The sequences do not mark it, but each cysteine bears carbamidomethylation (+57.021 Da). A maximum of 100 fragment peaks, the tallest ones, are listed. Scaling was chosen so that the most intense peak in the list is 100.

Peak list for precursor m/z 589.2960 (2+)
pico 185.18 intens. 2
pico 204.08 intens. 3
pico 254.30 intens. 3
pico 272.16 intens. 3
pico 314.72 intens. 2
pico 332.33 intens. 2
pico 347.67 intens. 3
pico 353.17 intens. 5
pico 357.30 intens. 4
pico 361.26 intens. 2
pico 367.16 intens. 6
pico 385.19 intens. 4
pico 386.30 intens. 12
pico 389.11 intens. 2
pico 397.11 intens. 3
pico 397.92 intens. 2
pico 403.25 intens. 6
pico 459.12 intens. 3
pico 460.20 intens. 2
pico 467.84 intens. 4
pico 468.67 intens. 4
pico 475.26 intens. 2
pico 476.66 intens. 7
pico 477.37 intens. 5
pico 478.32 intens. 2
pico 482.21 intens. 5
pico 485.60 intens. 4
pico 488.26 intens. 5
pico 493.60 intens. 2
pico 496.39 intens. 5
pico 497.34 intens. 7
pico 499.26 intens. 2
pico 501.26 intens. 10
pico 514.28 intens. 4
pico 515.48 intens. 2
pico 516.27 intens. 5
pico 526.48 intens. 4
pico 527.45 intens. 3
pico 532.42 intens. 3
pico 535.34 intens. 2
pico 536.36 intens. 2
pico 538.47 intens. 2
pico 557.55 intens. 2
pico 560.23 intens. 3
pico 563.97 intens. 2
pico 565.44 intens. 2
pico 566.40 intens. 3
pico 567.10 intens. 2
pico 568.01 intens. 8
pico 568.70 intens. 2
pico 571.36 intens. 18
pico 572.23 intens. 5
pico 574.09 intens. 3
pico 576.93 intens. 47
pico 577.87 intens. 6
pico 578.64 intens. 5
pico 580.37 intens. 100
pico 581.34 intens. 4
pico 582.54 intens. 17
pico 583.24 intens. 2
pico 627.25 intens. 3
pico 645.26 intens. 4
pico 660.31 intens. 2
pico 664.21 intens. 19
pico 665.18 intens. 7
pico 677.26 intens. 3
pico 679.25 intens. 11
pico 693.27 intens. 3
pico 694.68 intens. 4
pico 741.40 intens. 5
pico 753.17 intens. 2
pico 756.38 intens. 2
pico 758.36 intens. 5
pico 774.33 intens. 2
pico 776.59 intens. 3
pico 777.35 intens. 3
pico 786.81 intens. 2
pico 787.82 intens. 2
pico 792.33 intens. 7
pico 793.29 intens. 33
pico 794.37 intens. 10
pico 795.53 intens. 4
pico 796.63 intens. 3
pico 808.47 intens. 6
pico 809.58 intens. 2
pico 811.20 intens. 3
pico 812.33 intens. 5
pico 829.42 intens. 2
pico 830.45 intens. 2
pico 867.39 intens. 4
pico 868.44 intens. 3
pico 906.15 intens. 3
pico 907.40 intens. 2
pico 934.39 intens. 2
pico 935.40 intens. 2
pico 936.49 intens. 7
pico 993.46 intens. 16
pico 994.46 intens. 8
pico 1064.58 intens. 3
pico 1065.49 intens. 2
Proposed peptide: IASIEYDPNR
Probability: 99%
Calculated mass: 1176.5775 Da
Fragment annotation: 185.18 = b2+ | 357.30 = a4+ | 367.16 = b4-H2O+ | 385.19 = b4+ | 386.30 = y3+ | 501.26 = y4+ | 514.28 = b5+ | 515.48 = b5+ isotope | 580.37 = precursor-H2O++ | 664.21 = y5+ | 665.18 = y5+ isotope | 677.26 = b6+ | 774.33 = b7-H2O+ | 792.33 = b7+ | 793.29 = y6+ | 794.37 = y6+ isotope | 993.46 = y8+ | 994.46 = y8+ isotope

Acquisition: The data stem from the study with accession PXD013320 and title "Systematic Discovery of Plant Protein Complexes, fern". The sample material stems from Ceratopteris richardii. Experimental condition: run type: fraction series; material: frond extract; extract: native extract, size exclusion chromatography. The digest was prepared with trypsin. Instrument used: Orbitrap Fusion. MS2 resolution: low (0.5 m/z tolerance).